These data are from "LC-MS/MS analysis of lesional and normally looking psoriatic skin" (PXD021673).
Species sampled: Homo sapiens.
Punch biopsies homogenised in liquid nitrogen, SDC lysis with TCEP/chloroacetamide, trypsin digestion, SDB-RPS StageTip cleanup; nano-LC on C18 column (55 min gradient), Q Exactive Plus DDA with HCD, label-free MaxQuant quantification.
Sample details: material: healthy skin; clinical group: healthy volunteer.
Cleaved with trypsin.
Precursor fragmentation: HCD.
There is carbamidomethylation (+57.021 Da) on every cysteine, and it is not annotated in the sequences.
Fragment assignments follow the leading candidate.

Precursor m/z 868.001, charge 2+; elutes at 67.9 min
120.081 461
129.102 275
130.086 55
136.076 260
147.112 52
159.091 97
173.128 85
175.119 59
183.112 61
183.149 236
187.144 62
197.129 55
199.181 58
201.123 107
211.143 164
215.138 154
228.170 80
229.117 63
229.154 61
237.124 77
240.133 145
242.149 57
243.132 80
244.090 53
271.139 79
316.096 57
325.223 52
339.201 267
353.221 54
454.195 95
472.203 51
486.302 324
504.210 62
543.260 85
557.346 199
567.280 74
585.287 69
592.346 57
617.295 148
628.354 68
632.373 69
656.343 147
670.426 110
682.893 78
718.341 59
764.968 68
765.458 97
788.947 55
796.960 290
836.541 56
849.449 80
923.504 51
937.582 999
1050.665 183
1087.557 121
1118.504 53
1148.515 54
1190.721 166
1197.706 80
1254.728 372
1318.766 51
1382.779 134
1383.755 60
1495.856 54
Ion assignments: b3 (240.133); a4 (325.223); PLQ internal (339.201); b4 (353.221); y4 (486.302); PLQGM[+15.9949] internal (543.260); y5 (557.346); PLQGM[+15.9949]L internal (656.343); y6 (670.426); y13-H2O 2+ (682.893); y15-CH4SO 2+ (764.968); y15 2+ (796.960); y9 (937.582); y10 (1050.665); y12-CH4SO (1190.721); y11 (1197.706); y12 (1254.728); y13 (1382.779); y14 (1495.856)
Hits:
1) AAPLQGM[+15.9949]LPGLLAPLRT (prob. 99%)
Modified residues: oxidation on M7
Theoretical neutral mass: 1733.9862 Da
Matched intensity: 47%
Bond coverage: 10 of 16
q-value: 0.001
Source protein: Collagen alpha-3(VI) chain (COL6A3, P12111)
Residues: 610-626
Measured neutral mass: 1733.987 Da